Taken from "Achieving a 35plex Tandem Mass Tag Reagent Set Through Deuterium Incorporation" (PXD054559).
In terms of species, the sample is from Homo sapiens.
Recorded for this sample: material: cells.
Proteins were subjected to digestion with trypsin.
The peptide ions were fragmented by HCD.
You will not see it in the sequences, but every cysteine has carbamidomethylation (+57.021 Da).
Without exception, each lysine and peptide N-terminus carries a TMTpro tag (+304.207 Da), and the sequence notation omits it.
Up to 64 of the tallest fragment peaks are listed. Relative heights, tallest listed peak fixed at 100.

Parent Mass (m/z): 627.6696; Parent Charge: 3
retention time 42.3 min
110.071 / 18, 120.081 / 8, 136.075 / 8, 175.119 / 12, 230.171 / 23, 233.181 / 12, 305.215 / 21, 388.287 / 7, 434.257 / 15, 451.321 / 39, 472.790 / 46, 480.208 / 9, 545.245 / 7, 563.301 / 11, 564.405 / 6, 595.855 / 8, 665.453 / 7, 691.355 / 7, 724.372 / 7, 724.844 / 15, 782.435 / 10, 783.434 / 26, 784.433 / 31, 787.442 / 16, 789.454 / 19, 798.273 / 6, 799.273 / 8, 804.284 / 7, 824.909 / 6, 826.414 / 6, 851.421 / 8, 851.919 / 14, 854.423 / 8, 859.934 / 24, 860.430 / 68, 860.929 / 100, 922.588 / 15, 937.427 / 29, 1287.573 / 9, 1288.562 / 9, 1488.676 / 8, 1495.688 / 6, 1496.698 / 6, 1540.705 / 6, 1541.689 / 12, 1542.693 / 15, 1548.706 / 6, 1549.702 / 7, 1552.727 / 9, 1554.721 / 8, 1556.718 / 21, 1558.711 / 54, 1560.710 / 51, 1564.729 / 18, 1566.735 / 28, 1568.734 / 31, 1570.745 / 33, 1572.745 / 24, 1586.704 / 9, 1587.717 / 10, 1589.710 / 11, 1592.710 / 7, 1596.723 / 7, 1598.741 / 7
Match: EEQMDGTVTLK, carrying a sodium ion in place of a proton (+21.982 Da) at an undetermined site
Match confidence: low, 40%
Other possibilities: something else - low, 60%
Explained peaks: intact tag 305.215, b1 434.257, y1 451.321, b2 563.301, y2 564.405, y3 665.453, b3 691.355, y10²⁺ 724.372, y6 922.588